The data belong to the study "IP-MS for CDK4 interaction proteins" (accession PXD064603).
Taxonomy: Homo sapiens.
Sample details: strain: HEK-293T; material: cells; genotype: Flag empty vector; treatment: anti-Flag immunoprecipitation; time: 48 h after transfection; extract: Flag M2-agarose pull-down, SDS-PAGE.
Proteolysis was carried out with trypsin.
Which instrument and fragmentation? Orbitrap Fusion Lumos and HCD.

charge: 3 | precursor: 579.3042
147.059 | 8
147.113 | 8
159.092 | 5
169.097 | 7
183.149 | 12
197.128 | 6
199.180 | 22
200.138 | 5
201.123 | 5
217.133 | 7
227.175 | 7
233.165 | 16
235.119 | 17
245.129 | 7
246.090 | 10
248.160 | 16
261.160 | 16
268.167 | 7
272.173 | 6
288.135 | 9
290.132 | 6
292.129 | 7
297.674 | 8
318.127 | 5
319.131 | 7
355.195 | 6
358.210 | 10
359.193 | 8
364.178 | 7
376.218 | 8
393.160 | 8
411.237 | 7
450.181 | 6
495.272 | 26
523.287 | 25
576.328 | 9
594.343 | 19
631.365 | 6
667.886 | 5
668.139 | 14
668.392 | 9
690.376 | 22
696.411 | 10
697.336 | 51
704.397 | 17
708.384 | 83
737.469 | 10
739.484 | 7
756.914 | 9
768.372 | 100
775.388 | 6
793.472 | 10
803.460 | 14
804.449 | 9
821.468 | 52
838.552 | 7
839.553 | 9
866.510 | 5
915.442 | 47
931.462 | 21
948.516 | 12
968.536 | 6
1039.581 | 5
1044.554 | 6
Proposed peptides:
  HPFLVNLFAC[Propionamide]FQTK, fairly high, 90%
Mods: propionamide on C10
Precursor error: -0.5 ppm
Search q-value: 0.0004
Protein match: Serine/threonine-protein kinase N2 (PKN2, Q16513)
Observed mass: 1734.891 Da
Marked peaks:
147.113	y1
217.133	internal PF-CO
233.165	internal FL-CO
235.119	b2
245.129	internal PF
246.090	internal AC[Propionamide]
248.160	y2
261.160	internal FL
297.674	b5++
358.210	y3-H2O
359.193	y3-NH3
364.178	b3-H2O
376.218	y3
393.160	internal FAC[Propionamide]
411.237	b7++
450.181	internal C[Propionamide]FQ
495.272	b4
523.287	y4
576.328	b5-H2O
594.343	b5
690.376	b6-H2O
697.336	y5
708.384	b6
768.372	y6
793.472	a7
803.460	b7-H2O
804.449	b7-NH3
821.468	b7
915.442	y7
968.536	b8
1039.581	b9